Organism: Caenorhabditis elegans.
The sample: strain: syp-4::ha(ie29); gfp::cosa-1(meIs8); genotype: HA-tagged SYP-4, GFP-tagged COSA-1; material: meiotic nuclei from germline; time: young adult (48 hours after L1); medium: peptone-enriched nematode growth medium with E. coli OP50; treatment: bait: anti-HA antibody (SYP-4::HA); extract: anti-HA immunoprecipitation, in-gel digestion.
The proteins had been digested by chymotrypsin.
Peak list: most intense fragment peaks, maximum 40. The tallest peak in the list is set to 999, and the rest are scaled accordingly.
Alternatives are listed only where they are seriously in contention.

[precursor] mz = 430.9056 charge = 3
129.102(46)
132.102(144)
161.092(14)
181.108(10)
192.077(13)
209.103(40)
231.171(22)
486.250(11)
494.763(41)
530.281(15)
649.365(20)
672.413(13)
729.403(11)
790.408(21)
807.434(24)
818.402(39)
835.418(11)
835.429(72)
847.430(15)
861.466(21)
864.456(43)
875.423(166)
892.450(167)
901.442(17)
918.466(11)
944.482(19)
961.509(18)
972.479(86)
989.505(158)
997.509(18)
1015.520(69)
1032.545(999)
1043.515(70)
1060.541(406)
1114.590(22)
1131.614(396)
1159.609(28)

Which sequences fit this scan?
AHRQRGEGPAVL
Est. probability: 0.99

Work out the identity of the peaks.
y1+: 132.10
y2+: 231.17
b2+: 209.10
b5+: 649.37
b7+: 835.43
b8+: 892.45
b9+: 989.51
b10+: 1060.54
b11+: 1159.61
b7-NH3+: 818.40
b8-NH3+: 875.42
b9-NH3+: 972.48
b9-H2O++: 486.25
b10-NH3+: 1043.52
a2+: 181.11
a7+: 807.43
a8+: 864.46
a9+: 961.51
a10+: 1032.55
a11+: 1131.61

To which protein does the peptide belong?
RNA helicase (ddx-17, Q9XUW5), residues 195 to 206.

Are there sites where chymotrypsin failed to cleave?
None.